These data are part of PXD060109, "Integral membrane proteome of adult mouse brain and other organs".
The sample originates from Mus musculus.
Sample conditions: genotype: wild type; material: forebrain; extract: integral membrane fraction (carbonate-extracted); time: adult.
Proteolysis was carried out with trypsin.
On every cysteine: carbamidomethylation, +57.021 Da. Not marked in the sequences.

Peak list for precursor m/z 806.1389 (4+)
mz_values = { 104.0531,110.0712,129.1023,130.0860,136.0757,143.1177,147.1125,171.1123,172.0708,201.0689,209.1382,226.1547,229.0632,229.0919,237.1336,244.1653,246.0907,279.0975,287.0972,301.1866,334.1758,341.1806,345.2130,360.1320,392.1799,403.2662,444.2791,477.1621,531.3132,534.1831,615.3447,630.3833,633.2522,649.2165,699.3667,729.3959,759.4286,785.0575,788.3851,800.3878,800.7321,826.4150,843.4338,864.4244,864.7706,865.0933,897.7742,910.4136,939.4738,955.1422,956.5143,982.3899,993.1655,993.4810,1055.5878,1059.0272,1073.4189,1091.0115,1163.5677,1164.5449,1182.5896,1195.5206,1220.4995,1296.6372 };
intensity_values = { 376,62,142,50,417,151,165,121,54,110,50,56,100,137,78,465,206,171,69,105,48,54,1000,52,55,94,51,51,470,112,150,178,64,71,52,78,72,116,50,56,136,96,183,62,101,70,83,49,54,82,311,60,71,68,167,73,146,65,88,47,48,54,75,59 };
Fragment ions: 147.1125: y1 | 403.2662: y3 | 615.3447: y5 | 729.3959: y6 | 843.4338: y7 | 956.5143: y8 | 1055.5878: y9 | 788.3851: y21^3+ | 864.4244: y23^3+ | 246.0907: b2 | 360.1320: b3 | 129.1023: y1-H2O | 130.0860: y1-NH3 | 826.4150: y7-NH3 | 939.4738: y8-NH3 | 229.0632: b2-NH3 | 229.0919: internal GGN | 287.0972: internal NGD | 341.1806: internal PDK | 104.0531: immonium M | 136.0757: immonium Y
Proposed peptide: MNNGDVDLTNDRYSMVGGNLVINNPDKQK (confidence 0.90)
Monoisotopic mass: 3220.5241 Da
Share of listed intensity explained: 37%
Cleavages seen: 11 of 28
Order taken from the database: M1-N2, G4-V6, D7-L8, T9-L20, P25-D26, K27-Q28